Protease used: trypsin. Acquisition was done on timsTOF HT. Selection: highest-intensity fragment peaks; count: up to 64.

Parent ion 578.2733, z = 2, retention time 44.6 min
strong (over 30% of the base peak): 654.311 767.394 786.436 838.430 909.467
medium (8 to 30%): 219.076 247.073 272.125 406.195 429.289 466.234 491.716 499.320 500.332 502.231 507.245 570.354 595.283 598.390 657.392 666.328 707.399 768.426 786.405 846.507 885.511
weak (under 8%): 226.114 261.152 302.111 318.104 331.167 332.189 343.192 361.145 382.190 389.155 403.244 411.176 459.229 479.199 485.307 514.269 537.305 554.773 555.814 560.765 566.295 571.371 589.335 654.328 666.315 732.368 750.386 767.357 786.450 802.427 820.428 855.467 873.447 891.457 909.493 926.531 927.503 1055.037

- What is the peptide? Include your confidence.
  DMAALFTDGSK
ID confidence: secure

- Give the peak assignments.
  909.467 -> y9, 654.311 -> y6, 767.394 -> y7, 838.430 -> y8, 219.076 -> a2, 247.073 -> b2, 507.245 -> y5, 502.231 -> b5, 406.195 -> y4, 891.457 -> y9-H2O, 389.155 -> b4, 820.428 -> y8-H2O

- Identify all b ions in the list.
  b2, b4 and b5.

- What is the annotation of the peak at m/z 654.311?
  The signal at m/z 654.311 is annotated y6: the last 6 residues (FTDGSK), charge 1+.

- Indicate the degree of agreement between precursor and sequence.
  The theoretical m/z is 578.2712, which gives an error of +3.7 ppm.